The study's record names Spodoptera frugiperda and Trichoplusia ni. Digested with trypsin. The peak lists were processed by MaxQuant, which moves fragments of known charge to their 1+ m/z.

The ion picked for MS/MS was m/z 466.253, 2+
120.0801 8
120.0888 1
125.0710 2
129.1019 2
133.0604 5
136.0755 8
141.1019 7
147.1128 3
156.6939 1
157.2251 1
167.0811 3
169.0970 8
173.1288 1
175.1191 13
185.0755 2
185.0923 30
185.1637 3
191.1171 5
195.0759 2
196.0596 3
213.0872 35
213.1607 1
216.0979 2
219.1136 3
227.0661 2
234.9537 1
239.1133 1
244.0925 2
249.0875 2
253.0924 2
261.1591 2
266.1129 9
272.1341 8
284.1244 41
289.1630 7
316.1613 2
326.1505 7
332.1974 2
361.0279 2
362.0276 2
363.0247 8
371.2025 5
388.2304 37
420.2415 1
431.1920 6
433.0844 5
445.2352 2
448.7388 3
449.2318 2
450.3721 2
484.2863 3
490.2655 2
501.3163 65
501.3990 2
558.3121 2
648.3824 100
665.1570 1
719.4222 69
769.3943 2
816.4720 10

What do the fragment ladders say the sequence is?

Precursor: m/z 466.253; charge: 2+; neutral mass: 930.491 Da.

y ladder (C-terminus first), start = water + proton (19.018):
y1 175.1191: +156.1013 = R
y2 289.1630: +114.0439 = N
y3 388.2304: +99.0674 = V
y4 501.3163: +113.0859 = L/I
y5 648.3824: +147.0661 = F
y6 719.4222: +71.0398 = A
y7 816.4720: +97.0498 = P
MH+ - last y ion: 115.03 = D

In the b series, reading runs from the N-terminus and begins at a proton (1.007):
b2 213.0872: +212.0799 = tentatively D + P, order unknown
b3 284.1244: +71.0372 = A
b4 431.1920: +147.0676 = F

The spectrum matches DPAFLVNR, whose calculated mass is 930.492 Da. The mass differences alone cannot distinguish L from I.

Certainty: very high
Fragment ions: 120.0801 (imm F); 141.1019 (internal PA-CO); 169.0970 (internal PA); 175.1191 (y1); 185.0923 (a2); 185.1637 (internal LV-CO); 191.1171 (internal AF-CO); 195.0759 (b2-H2O); 213.0872 (b2); 213.1607 (internal LV); 219.1136 (internal AF); 261.1591 (internal FL); 266.1129 (b3-H2O); 272.1341 (y2-NH3); 284.1244 (b3); 289.1630 (y2); 332.1974 (internal AFL); 371.2025 (y3-NH3); 388.2304 (y3); 431.1920 (b4); 484.2863 (y4-NH3); 501.3163 (y4); 648.3824 (y5); 719.4222 (y6); 816.4720 (y7)